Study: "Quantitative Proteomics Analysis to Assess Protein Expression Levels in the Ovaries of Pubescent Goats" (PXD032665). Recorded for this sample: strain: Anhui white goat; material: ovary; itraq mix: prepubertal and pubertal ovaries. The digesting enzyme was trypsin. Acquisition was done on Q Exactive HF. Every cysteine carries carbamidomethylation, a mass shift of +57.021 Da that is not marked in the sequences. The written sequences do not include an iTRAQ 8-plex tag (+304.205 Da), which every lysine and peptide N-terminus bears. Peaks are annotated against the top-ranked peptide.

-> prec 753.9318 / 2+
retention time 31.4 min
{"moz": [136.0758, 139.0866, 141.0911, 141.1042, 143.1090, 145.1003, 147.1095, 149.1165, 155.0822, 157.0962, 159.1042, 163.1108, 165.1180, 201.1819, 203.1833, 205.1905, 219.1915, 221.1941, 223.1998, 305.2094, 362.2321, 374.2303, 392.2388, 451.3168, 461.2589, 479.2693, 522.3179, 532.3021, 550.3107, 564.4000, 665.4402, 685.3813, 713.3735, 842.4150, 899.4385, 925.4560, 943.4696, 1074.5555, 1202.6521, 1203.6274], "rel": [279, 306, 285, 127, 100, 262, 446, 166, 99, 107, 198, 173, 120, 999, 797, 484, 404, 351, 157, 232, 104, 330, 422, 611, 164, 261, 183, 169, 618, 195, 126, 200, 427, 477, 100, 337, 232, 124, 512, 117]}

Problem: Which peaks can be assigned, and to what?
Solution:
- 136.0758: Imm-Y
- 305.2094: intact tag
- 392.2388: b1+
- 451.3168: y1+
- 461.2589: b2-H2O+
- 479.2693: b2+
- 522.3179: a3+
- 532.3021: b3-H2O+
- 550.3107: b3+
- 564.4000: y2+
- 665.4402: y3+
- 685.3813: a4+
- 713.3735: b4+
- 842.4150: b5+
- 925.4560: b6-H2O+
- 943.4696: b6+

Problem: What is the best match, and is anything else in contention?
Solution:
#1 SSAYETLK, probability 99%

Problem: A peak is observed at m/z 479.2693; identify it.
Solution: The ion b2+ accounts for m/z 479.2693: the first 2 residues (SS), charge 1+.